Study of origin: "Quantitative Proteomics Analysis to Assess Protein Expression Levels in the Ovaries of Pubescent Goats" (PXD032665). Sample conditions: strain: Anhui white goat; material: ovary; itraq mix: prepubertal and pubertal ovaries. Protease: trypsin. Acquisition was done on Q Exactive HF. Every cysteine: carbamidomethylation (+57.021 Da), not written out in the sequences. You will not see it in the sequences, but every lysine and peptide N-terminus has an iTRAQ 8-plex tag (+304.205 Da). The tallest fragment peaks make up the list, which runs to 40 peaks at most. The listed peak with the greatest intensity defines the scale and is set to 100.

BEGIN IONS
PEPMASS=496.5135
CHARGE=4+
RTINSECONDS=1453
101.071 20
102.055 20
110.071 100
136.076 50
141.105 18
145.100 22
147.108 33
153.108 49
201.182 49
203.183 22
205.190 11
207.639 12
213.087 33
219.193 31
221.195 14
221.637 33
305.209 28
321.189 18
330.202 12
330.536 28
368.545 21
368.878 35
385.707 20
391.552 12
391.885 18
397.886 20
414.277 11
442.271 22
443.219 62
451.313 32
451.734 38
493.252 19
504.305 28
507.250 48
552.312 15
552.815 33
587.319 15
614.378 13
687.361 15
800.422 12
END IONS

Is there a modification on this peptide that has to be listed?
No, nothing to report.

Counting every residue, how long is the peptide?
Length: 11 residues.

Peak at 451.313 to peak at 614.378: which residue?
The separation is 163.065, consistent with tyrosine (Y) at residue mass 163.063.

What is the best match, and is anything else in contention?
AQHEDQVEQYK, confident

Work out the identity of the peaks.
110.071 imm H
443.219 b5++
136.076 imm Y
507.250 b6++
451.313 y1
305.209 whole tag
504.305 b2
102.055 imm E
101.071 imm Q
385.707 b4++
321.189 b3++
614.378 y2

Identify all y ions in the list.
y1 and y2.

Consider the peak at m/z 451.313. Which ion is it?
m/z 451.313 represents y1, namely the last residue (K), charge 1+.

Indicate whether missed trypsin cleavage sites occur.
No missed sites.